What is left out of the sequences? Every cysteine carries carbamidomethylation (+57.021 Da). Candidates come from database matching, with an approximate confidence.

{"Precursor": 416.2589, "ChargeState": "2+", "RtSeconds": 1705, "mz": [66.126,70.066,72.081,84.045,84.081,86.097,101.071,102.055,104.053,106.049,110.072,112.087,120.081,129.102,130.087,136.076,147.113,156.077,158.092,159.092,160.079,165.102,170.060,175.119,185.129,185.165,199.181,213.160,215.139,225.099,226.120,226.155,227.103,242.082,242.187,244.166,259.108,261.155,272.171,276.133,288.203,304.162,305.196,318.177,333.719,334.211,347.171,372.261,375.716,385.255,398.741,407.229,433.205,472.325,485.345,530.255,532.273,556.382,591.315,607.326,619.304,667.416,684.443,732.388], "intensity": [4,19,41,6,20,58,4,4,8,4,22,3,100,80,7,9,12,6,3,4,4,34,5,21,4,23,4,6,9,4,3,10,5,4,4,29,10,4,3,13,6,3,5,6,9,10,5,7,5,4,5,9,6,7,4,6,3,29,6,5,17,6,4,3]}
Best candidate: FQALKPK (very strong)
Chemical formula: C40H66N10O9 | Calculated mass: 830.5014 Da | Mass error: +2.2 ppm | Intensity explained: 56% | Species: Mus musculus | Measured neutral mass: 830.503 Da
Peak annotations: [(147.11, "y_1"), (244.17, "y_2"), (372.26, "y_3"), (485.35, "y_4"), (556.38, "y_5"), (684.44, "y_6"), (276.13, "b_2"), (347.17, "b_3"), (129.10, "y_1-H2O"), (130.09, "y_1-NH3"), (226.16, "y_2-H2O"), (667.42, "y_6-NH3"), (334.21, "y_6-NH3²⁺"), (259.11, "b_2-NH3"), (185.13, "internal AL"), (242.19, "internal LK"), (70.07, "imm. P"), (84.05, "imm. Q-NH3"), (84.08, "imm. K-NH3"), (86.10, "imm. L/I"), (101.07, "imm. Q"), (120.08, "imm. F")]

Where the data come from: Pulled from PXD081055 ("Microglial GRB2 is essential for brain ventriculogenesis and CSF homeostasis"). Sample origin: Mus musculus. Recorded for this sample: material: whole brain; genotype: wild type (Grb2 fl/fl control). For digestion, trypsin was used. The instrument was Q Exactive Plus, and the fragmentation method was HCD.